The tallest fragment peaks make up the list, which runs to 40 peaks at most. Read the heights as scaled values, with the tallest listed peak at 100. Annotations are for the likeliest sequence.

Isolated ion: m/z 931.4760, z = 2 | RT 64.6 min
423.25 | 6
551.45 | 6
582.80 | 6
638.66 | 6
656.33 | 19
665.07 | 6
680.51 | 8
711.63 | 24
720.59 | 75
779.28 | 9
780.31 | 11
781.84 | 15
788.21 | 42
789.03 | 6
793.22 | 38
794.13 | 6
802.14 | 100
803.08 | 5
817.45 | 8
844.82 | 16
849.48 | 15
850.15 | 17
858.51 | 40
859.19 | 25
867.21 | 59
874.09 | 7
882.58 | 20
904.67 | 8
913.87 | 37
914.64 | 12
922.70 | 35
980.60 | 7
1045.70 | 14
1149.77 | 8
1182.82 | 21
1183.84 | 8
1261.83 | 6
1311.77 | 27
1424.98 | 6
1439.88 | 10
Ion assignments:
423.25,y(3)
551.45,y(4)
638.66,a(6)
680.51,y(5)
711.63,b(12)-H2O++
720.59,b(12)++
802.14,b(13)++
817.45,y(6)
858.51,b(14)++
867.21,y(14)++
882.58,b(8)
922.70,precursor-H2O++
980.60,y(7)
1045.70,b(9)
1182.82,b(10)
1183.84,b(10) isotope
1311.77,b(11)
1439.88,b(12)
Candidate: EGLPLRSEYHEQYLK
Estimated confidence: 0.99
Chemical formula: C84H128N22O26
Calculated mass: 1860.9370 Da
Precursor mass error: +0.2 ppm
Matched intensity: 60%
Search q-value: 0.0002
Residues whose order the peaks leave open: G2-E8

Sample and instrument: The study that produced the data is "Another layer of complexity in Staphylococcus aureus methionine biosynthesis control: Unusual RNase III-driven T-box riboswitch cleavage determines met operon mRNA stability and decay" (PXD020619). The sample under study is from Staphylococcus aureus subsp. aureus str. Newman. Digestion: trypsin. Tandem mass spectra were obtained by CID. The fragment scans are low resolution (about ±0.5 m/z).